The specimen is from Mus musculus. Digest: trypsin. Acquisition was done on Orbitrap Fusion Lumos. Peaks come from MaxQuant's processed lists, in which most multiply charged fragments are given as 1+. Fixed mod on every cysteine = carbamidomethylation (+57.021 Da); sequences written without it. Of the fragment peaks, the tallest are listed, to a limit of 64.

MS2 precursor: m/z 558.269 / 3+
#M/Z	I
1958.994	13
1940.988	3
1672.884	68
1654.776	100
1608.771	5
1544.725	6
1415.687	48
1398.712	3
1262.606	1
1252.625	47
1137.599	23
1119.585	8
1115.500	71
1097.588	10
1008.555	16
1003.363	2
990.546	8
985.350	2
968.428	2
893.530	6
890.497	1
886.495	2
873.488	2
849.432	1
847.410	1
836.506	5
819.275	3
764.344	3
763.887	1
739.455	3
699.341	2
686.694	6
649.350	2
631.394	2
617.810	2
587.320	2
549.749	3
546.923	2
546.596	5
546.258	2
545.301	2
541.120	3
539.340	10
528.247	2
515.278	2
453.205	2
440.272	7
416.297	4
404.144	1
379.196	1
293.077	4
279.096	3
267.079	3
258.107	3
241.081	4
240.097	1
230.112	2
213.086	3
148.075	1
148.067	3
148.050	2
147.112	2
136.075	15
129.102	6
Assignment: QEYDES(+27.99)GPSIVHRK (confidence 0.90)
Modifications: formylation on S6; Calculated monoisotopic mass: 1671.7853 Da; Cleavages seen: 11 of 13; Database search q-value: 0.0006; Order not shown by the fragments: S9-I10, H12-R13
Peak annotations:
1415.687	y12
1252.625	y11
1137.599	y10
1008.555	y9
136.075	Y immonium
539.340	y4
990.546	y9-H2O
1119.585	y10-H2O
440.272	y3
1544.725	y13
129.102	y1-H2O
893.530	y8
836.506	y7
241.081	b2-NH3
739.455	y6
258.107	b2
819.275	b7-H2O
230.112	a2
147.112	y1
617.810	y11-H2O^2+
699.341	y12-H2O^2+
1003.363	b9-H2O
404.144	b3-NH3
240.097	b2-H2O